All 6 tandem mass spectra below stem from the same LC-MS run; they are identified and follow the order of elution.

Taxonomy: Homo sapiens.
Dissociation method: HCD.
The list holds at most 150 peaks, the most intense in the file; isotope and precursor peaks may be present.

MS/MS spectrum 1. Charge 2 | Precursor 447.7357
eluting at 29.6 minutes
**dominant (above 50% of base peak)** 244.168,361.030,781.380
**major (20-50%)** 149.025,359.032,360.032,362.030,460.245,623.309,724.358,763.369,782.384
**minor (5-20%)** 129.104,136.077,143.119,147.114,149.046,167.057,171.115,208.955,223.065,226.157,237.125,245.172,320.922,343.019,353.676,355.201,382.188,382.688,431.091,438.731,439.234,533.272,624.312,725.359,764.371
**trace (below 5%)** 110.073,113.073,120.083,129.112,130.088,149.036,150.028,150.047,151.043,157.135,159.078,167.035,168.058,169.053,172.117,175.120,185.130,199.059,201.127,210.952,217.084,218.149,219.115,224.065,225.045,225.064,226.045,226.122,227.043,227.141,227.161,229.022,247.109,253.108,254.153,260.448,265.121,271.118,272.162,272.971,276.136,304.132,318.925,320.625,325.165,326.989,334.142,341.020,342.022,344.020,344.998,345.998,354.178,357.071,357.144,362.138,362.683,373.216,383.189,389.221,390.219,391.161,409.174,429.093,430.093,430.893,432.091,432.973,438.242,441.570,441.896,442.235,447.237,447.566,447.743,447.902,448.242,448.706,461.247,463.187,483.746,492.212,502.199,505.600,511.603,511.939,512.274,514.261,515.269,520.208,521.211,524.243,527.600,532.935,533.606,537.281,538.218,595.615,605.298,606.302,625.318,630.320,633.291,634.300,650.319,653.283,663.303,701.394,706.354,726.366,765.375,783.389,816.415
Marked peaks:
147.114: y(1)
244.168: y(2)
373.216: y(3)
460.245: y(4)
623.309: y(5)
724.358: y(6)
362.683: y(6)(2+)
781.380: y(7)
171.115: b(2)
272.162: b(3)
129.104: y(1)-H2O
130.088: y(1)-NH3
226.157: y(2)-H2O
227.141: y(2)-NH3
355.201: y(3)-H2O
442.235: y(4)-H2O
605.298: y(5)-H2O
706.354: y(6)-H2O
353.676: y(6)-H2O(2+)
763.369: y(7)-H2O
382.188: y(7)-H2O(2+)
254.153: b(3)-H2O
633.291: b(6)-H2O
143.119: a(2)
438.731: parent-H2O(2+)
159.078: int GT
217.084: int SE
237.125: int TY-CO
247.109: int TY-H2O
265.121: int TY
409.174: int GTYS
136.077: imm. Y
172.117: b(2) isotope
227.161: y(2)-H2O isotope
245.172: y(2) isotope
354.178: y(6)-H2O(2+) isotope
382.688: y(7)-H2O(2+) isotope
383.189: y(7)-H2O(2+) 2nd isotope
439.234: parent-H2O(2+) isotope
461.247: y(4) isotope
606.302: y(5)-H2O isotope
624.312: y(5) isotope
625.318: y(5) 2nd isotope
634.300: b(6)-H2O isotope
725.359: y(6) isotope
726.366: y(6) 2nd isotope
764.371: y(7)-H2O isotope
765.375: y(7)-H2O 2nd isotope
782.384: y(7) isotope
783.389: y(7) 2nd isotope
Call: LGTYSEPK (0.99)
Elemental formula: C40H63N9O14 | Protein: Aldo-keto reductase family 1 member D1 (AKR1D1, P51857)

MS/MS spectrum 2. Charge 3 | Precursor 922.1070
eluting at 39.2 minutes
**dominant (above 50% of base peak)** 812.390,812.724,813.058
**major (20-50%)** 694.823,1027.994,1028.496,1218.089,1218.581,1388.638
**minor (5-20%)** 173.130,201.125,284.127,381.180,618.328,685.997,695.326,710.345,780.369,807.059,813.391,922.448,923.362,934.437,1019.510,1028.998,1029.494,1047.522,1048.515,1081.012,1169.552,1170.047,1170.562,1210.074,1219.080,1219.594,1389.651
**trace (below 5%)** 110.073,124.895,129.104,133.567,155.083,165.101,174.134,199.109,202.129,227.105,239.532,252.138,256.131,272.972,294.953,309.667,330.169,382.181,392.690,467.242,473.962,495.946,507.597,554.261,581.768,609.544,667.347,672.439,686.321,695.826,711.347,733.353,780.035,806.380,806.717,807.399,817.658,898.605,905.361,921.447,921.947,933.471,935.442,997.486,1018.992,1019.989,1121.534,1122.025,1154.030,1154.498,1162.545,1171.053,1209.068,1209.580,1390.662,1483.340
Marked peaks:
618.328: y(5)
309.667: y(5)(2+)
733.353: y(6)
933.471: y(8)
467.242: y(8)(2+)
1162.545: y(10)
581.768: y(10)(2+)
1388.638: y(12)
694.823: y(12)(2+)
1027.994: y(19)(2+)
1169.552: y(22)(2+)
1218.089: y(23)(2+)
812.390: y(23)(3+)
201.125: b(2)
330.169: b(3)
710.345: b(7)
129.104: y(1)-H2O
1018.992: y(19)-H2O(2+)
1209.068: y(23)-H2O(2+)
173.130: a(2)
155.083: int PG
199.109: int EP-CO
227.105: int EP
252.138: int PPG
284.127: int PGE
381.180: int EPPG
554.261: int PGPSTN
174.134: a(2) isotope
202.129: b(2) isotope
382.181: int EPPG isotope
695.326: y(12)(2+) isotope
695.826: y(12)(2+) 2nd isotope
711.347: b(7) isotope
812.724: y(23)(3+) isotope
813.058: y(23)(3+) 2nd isotope
813.391: y(23)(3+) 3rd isotope
1028.496: y(19)(2+) isotope
1028.998: y(19)(2+) 2nd isotope
1029.494: y(19)(2+) 3rd isotope
1170.047: y(22)(2+) isotope
1209.580: y(23)-H2O(2+) isotope
1210.074: y(23)-H2O(2+) 2nd isotope
1218.581: y(23)(2+) isotope
1219.080: y(23)(2+) 2nd isotope
1389.651: y(12) isotope
1390.662: y(12) 2nd isotope
Call: SLEPPGEPGPSTNIPENDTVDGREEK (0.90)
Elemental formula: C115H182N32O47 | Protein: Protein TFG (TFG, Q92734)

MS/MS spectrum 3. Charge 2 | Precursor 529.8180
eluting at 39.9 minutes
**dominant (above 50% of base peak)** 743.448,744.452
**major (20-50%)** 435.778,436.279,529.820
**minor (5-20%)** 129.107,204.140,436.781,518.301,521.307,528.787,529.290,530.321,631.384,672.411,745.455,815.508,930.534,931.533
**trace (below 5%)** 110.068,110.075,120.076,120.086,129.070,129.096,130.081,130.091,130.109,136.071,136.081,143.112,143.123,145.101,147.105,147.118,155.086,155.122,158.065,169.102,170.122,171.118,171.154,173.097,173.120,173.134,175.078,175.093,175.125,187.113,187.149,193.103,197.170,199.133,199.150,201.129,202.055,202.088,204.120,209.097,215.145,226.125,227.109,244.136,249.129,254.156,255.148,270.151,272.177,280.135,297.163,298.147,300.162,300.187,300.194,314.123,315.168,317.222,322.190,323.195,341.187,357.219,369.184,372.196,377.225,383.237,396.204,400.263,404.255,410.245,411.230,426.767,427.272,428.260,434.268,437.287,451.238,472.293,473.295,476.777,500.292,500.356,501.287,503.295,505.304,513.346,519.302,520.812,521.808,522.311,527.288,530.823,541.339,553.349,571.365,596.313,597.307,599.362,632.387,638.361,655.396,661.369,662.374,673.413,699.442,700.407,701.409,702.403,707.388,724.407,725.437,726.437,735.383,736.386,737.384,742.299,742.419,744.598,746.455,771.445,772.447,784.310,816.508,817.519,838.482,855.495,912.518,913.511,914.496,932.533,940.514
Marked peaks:
204.140: y(2)
317.222: y(3)
404.255: y(4)
518.301: y(5)
631.384: y(6)
815.508: y(8)
930.534: y(9)
244.136: b(2)
315.168: b(3)
428.260: b(4)
541.339: b(5)
742.419: b(7)
855.495: b(8)
912.518: b(9)
187.113: y(2)-NH3
300.194: y(3)-NH3
500.292: y(5)-H2O
226.125: b(2)-H2O
227.109: b(2)-NH3
297.163: b(3)-H2O
298.147: b(3)-NH3
410.245: b(4)-H2O
411.230: b(4)-NH3
638.361: b(6)-NH3
724.407: b(7)-H2O
838.482: b(8)-NH3
513.346: a(5)
520.812: parent-H2O(2+)
521.307: parent-NH3(2+)
529.820: parent(2+)
519.302: y(5) isotope
521.808: parent-NH3(2+) isotope
522.311: parent-NH3(2+) 2nd isotope
530.321: parent(2+) isotope
530.823: parent(2+) 2nd isotope
632.387: y(6) isotope
816.508: y(8) isotope
817.519: y(8) 2nd isotope
931.533: y(9) isotope
932.533: y(9) 2nd isotope
Call: KDALLNSLGK (0.99)
Elemental formula: C46H83N13O15 | Protein: Aldo-keto reductase family 1 member D1 (AKR1D1, P51857)

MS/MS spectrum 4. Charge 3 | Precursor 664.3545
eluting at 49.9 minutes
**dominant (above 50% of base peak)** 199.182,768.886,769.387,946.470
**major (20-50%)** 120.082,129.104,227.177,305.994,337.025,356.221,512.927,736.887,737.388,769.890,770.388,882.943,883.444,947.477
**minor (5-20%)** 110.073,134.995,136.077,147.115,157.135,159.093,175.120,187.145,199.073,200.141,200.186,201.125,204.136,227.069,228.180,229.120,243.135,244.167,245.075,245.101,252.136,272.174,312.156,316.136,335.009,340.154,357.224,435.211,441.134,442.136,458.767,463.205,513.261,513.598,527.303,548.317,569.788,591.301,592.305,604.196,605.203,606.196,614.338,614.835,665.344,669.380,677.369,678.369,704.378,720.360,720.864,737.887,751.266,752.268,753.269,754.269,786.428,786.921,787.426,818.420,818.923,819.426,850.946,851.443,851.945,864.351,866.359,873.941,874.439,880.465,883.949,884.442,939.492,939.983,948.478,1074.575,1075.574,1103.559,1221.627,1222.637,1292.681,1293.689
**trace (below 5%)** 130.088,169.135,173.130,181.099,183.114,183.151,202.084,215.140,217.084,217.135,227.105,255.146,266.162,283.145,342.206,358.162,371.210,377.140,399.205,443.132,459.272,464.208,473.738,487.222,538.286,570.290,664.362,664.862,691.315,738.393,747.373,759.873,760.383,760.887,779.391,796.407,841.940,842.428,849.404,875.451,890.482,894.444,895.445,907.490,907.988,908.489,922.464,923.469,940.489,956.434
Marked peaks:
175.120: y(1)
272.174: y(2)
677.369: y(5)
946.470: y(8)
473.738: y(8)(2+)
1074.575: y(9)
1221.627: y(10)
1292.681: y(11)
720.360: y(12)(2+)
768.886: y(13)(2+)
818.420: y(14)(2+)
882.943: y(15)(2+)
939.492: y(16)(2+)
227.177: b(2)
356.221: b(3)
255.146: y(2)-NH3
736.887: y(13)-CH4SO(2+)
759.873: y(13)-H2O(2+)
850.946: y(15)-CH4SO(2+)
873.941: y(15)-H2O(2+)
907.490: y(16)-CH4SO(2+)
199.182: a(2)
201.125: int EV-CO
215.140: int IE-CO
229.120: int EV
243.135: int IE
316.136: int PM[Oxidation]A
340.154: int DEI-H2O
342.206: int IEV
358.162: int DEI
463.205: int PM[Oxidation]AF
591.301: int PM[Oxidation]AFK
120.082: imm. F
136.077: imm. Y
200.186: a(2) isotope
228.180: b(2) isotope
357.224: b(3) isotope
464.208: int PM[Oxidation]AF isotope
592.305: int PM[Oxidation]AFK isotope
678.369: y(5) isotope
720.864: y(12)(2+) isotope
737.388: y(13)-CH4SO(2+) isotope
737.887: y(13)-CH4SO(2+) 2nd isotope
738.393: y(13)-CH4SO(2+) 3rd isotope
769.387: y(13)(2+) isotope
769.890: y(13)(2+) 2nd isotope
770.388: y(13)(2+) 3rd isotope
818.923: y(14)(2+) isotope
819.426: y(14)(2+) 2nd isotope
851.443: y(15)-CH4SO(2+) isotope
851.945: y(15)-CH4SO(2+) 2nd isotope
874.439: y(15)-H2O(2+) isotope
883.444: y(15)(2+) isotope
883.949: y(15)(2+) 2nd isotope
907.988: y(16)-CH4SO(2+) isotope
908.489: y(16)-CH4SO(2+) 2nd isotope
947.477: y(8) isotope
948.478: y(8) 2nd isotope
1075.574: y(9) isotope
1222.637: y(10) isotope
1293.689: y(11) isotope
Call: IIEVPM[Oxidation]AFKPGDEIYPR (0.99)
Elemental formula: C92H143N21O26S | Protein: Aldo-keto reductase family 1 member D1 (AKR1D1, P51857)

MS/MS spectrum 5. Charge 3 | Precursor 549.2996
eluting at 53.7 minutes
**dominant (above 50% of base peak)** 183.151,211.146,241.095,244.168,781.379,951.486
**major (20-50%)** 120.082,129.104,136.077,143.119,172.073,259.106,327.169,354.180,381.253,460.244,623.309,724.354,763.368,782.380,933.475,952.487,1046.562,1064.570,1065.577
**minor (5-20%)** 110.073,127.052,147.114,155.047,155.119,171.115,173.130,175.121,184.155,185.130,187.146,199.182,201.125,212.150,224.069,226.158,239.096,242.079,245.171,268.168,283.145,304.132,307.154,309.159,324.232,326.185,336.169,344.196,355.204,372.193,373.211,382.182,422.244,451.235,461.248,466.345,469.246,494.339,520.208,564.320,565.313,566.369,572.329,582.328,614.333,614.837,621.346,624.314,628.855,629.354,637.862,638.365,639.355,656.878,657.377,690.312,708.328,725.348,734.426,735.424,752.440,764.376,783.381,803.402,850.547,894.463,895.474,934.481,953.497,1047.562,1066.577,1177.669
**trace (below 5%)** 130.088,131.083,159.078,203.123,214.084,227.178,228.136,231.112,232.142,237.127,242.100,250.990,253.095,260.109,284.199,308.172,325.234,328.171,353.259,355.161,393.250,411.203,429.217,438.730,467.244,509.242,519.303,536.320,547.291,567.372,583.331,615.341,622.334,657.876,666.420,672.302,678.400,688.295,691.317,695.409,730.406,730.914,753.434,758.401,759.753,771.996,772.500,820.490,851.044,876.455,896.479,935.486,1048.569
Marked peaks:
147.114: y(1)
244.168: y(2)
373.211: y(3)
460.244: y(4)
623.309: y(5)
724.354: y(6)
781.379: y(7)
894.463: y(8)
951.486: y(9)
1064.570: y(10)
637.862: y(12)(2+)
172.073: b(2)
259.106: b(3)
372.193: b(4)
469.246: b(5)
582.328: b(6)
695.409: b(7)
752.440: b(8)
129.104: y(1)-H2O
130.088: y(1)-NH3
226.158: y(2)-H2O
355.204: y(3)-H2O
763.368: y(7)-H2O
876.455: y(8)-H2O
438.730: y(8)-H2O(2+)
933.475: y(9)-H2O
467.244: y(9)-H2O(2+)
1046.562: y(10)-H2O
628.855: y(12)-H2O(2+)
155.047: b(2)-NH3
241.095: b(3)-H2O
242.079: b(3)-NH3
354.180: b(4)-H2O
355.161: b(4)-NH3
451.235: b(5)-H2O
564.320: b(6)-H2O
734.426: b(8)-H2O
231.112: a(3)
344.196: a(4)
131.083: int GT-CO
143.119: int IG-CO
159.078: int GT
171.115: int IG
173.130: int SI-CO
183.151: int IP-CO
199.182: int II-CO
201.125: int SI
211.146: int IP
227.178: int II
228.136: int GLG
284.199: int IIG
324.232: int IPI
381.253: int PIIG
494.339: int PIIGL
136.077: imm. Y
184.155: int IP-CO isotope
212.150: int IP isotope
242.100: b(3)-H2O isotope
245.171: y(2) isotope
260.109: b(3) isotope
325.234: int IPI isotope
461.248: y(4) isotope
583.331: b(6) isotope
624.314: y(5) isotope
629.354: y(12)-H2O(2+) isotope
638.365: y(12)(2+) isotope
735.424: b(8)-H2O isotope
764.376: y(7)-H2O isotope
782.380: y(7) isotope
783.381: y(7) 2nd isotope
895.474: y(8) isotope
896.479: y(8) 2nd isotope
934.481: y(9)-H2O isotope
935.486: y(9)-H2O 2nd isotope
952.487: y(9) isotope
953.497: y(9) 2nd isotope
1047.562: y(10)-H2O isotope
1048.569: y(10)-H2O 2nd isotope
1065.577: y(10) isotope
1066.577: y(10) 2nd isotope
Call: GNSIPIIGLGTYSEPK (0.99)
Elemental formula: C74H120N18O24 | Protein: Aldo-keto reductase family 1 member D1 (AKR1D1, P51857)

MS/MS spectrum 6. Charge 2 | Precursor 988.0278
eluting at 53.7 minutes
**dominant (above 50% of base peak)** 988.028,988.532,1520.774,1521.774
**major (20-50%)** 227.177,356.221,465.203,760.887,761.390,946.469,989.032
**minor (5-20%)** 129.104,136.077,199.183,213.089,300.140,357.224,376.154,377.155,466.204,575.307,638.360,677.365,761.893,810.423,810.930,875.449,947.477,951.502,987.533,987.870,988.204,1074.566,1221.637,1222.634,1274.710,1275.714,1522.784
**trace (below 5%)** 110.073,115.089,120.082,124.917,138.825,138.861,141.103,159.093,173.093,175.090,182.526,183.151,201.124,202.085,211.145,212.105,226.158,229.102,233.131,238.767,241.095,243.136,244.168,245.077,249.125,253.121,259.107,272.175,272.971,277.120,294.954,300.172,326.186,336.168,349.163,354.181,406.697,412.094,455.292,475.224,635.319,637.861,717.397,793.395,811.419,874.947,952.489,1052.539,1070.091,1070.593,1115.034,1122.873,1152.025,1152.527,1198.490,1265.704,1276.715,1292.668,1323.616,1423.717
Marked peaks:
272.175: y(2)
677.365: y(5)
946.469: y(8)
1074.566: y(9)
1221.637: y(10)
1292.668: y(11)
1423.717: y(12)
1520.774: y(13)
760.887: y(13)(2+)
810.423: y(14)(2+)
874.947: y(15)(2+)
227.177: b(2)
356.221: b(3)
455.292: b(4)
199.183: a(2)
988.028: parent(2+)
226.158: int KP
229.102: int PM
243.136: int IE
245.077: int DE
300.140: int PMA
575.307: int PMAFK
120.082: imm. F
136.077: imm. Y
357.224: b(3) isotope
761.390: y(13)(2+) isotope
761.893: y(13)(2+) 2nd isotope
810.930: y(14)(2+) isotope
875.449: y(15)(2+) isotope
947.477: y(8) isotope
988.532: parent(2+) isotope
989.032: parent(2+) 2nd isotope
1222.634: y(10) isotope
1521.774: y(13) isotope
1522.784: y(13) 2nd isotope
Call: IIEVPMAFKPGDEIYPR (0.99)
Elemental formula: C92H143N21O25S | Protein: Aldo-keto reductase family 1 member D1 (AKR1D1, P51857)